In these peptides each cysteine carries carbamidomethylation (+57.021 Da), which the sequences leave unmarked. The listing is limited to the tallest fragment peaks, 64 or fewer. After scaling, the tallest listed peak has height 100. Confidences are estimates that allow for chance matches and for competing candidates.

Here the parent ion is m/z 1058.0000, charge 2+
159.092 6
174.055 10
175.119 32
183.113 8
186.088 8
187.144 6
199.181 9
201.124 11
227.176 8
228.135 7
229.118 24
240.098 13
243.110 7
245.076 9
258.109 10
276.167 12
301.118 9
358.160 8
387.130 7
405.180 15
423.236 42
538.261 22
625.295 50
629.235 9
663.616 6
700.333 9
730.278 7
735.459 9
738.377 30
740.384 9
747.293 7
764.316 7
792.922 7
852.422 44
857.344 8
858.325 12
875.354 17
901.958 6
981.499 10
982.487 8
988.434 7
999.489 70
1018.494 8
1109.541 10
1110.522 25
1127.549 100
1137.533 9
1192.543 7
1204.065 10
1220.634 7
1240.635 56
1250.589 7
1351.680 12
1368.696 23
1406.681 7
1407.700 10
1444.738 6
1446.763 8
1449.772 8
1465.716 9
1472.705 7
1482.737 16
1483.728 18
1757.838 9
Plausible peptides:
  LDEGW[Dioxidation]NQIQFNLSDFTR	90%
PTMs: dioxidation on W5
Formula: C93H135N25O32
Monoisotopic mass: 2113.9705 Da
Precursor error: +7.1 ppm
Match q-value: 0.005
Order not shown by the fragments: L1-D2, G4-W5
Ions assigned: 1127.549 -> y9 | 999.489 -> y8 | 1240.635 -> y10 | 625.295 -> y5 | 852.422 -> y7 | 423.236 -> y3 | 175.119 -> y1 | 738.377 -> y6 | 1110.522 -> y9-NH3 | 229.118 -> b2 | 1368.696 -> y11 | 538.261 -> y4 | 1483.728 -> y12+i | 875.354 -> b7 | 1482.737 -> y12 | 858.325 -> b7-NH3 | 276.167 -> y2 | 1351.680 -> y11-NH3 | 201.124 -> a2 | 1109.541 -> y9-H2O | 245.076 -> internal DE | 1465.716 -> y12-NH3 | 1757.838 -> y14 | 358.160 -> b3 | 857.344 -> b7-H2O | 243.110 -> internal NQ | 747.293 -> b6 | 988.434 -> b8 | 228.135 -> internal NL | 159.092 -> immonium W

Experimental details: The digestion used trypsin. Instrument: Q Exactive.